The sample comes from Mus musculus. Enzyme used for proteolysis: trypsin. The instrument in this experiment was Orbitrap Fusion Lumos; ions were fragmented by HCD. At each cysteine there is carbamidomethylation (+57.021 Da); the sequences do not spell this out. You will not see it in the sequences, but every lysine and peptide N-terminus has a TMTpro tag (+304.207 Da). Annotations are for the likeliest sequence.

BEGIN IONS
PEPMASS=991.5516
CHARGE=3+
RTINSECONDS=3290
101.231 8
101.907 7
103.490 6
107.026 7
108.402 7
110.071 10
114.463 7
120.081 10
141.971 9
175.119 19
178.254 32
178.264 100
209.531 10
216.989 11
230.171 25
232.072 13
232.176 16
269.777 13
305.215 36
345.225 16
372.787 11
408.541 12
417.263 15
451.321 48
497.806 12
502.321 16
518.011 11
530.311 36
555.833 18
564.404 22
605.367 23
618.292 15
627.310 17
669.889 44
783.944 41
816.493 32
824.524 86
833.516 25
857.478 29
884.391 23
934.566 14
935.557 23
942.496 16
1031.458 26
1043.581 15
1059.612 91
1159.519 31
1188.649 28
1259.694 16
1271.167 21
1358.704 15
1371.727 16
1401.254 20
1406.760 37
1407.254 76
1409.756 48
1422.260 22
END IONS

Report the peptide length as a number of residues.
Residue count: 17.

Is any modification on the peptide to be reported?
No reportable modification.

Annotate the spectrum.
{"451.321": "y1", "833.516": "y4", "417.263": "y4++", "1059.612": "y6", "530.311": "y6++", "1188.649": "y7", "1259.694": "y8", "1406.760": "y9", "555.833": "b4++", "605.367": "b5++", "669.889": "b6++", "783.944": "b8++", "857.478": "b9++", "816.493": "y4-NH3", "120.081": "immonium F", "305.215": "cleaved tag"}

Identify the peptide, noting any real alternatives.
#1 CKVNVEVEFAEPEPERK | 99%